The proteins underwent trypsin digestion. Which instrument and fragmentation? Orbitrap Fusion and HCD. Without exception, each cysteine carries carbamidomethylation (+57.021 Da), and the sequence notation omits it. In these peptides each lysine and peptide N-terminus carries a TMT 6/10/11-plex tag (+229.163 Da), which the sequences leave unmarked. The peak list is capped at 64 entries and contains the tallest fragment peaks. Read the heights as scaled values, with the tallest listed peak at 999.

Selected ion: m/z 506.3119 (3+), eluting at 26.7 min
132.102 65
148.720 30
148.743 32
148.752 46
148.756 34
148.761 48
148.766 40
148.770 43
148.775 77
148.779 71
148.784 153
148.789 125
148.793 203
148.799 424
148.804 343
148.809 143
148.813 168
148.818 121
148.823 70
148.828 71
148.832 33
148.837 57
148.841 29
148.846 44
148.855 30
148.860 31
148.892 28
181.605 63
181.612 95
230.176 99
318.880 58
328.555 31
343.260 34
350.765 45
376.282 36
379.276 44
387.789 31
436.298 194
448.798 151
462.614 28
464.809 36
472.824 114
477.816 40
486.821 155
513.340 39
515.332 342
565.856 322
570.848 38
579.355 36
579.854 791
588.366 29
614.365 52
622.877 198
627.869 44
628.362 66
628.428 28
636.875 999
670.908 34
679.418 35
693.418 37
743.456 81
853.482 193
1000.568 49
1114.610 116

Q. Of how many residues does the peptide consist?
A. Number of residues: 10.

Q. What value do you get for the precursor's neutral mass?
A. Mass (neutral) 1515.914 Da, computed as (m/z − 1.00728) × 3.

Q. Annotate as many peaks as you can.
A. y1 132.102; b1 343.260; b2++ 350.765; b3++ 379.276; b4++ 436.298; b5-H2O++ 477.816; b5++ 486.821; b6++ 515.332; b7-H2O++ 570.848; b7++ 579.854; b8-H2O++ 627.869; b8-NH3++ 628.362; b8++ 636.875; b9++ 693.418

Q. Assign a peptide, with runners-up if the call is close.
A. LKGNTGENLL
Match probability: 0.99

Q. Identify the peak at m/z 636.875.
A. m/z 636.875 represents b8++, namely the first 8 residues (LKGNTGEN), charge 2+.